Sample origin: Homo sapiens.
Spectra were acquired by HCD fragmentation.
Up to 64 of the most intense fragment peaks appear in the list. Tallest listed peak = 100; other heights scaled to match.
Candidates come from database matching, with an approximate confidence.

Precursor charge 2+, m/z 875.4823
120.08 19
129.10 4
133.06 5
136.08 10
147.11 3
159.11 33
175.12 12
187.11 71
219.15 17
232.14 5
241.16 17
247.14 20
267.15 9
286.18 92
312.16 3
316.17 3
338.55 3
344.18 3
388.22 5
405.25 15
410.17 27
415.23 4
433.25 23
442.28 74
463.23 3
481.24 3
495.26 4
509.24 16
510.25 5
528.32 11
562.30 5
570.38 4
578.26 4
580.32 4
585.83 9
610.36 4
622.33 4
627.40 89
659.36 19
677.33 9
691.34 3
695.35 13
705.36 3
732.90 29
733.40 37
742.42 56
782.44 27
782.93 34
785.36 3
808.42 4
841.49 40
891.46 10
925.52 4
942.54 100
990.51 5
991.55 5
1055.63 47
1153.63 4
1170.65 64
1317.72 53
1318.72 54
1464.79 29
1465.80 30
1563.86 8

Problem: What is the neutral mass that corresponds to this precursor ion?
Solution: Result 1748.950 Da; calc: (m/z − 1.00728) × 2.

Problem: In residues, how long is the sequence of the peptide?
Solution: A total of 16 residues.

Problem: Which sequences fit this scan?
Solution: SVVFFDITVDGKPLGR
Conf.: very strong

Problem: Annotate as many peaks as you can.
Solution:
mz,ion
175.12,y1
232.14,y2
442.28,y4
570.38,y5
627.40,y6
742.42,y7
841.49,y8
942.54,y9
1055.63,y10
528.32,y10²⁺
1170.65,y11
585.83,y11²⁺
1317.72,y12
659.36,y12²⁺
1464.79,y13
732.90,y13²⁺
1563.86,y14
782.44,y14²⁺
187.11,b2
286.18,b3
433.25,b4
580.32,b5
695.35,b6
808.42,b7
1153.63,y11-NH3
415.23,b4-H2O
562.30,b5-H2O
677.33,b6-H2O
891.46,b8-H2O
159.11,a2
405.25,a4
219.15,VF-CO internal
247.14,VF internal
410.17,FFD internal
120.08,Imm-F
733.40,y13²⁺ M+1
782.93,y14²⁺ M+1
1318.72,y12 M+1
1465.80,y13 M+1

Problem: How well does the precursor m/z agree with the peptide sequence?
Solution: The error is +2.2 ppm, given a calculated m/z of 875.4803.

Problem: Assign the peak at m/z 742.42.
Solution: m/z 742.42 = y7; the last 7 residues (DGKPLGR), charge 1+.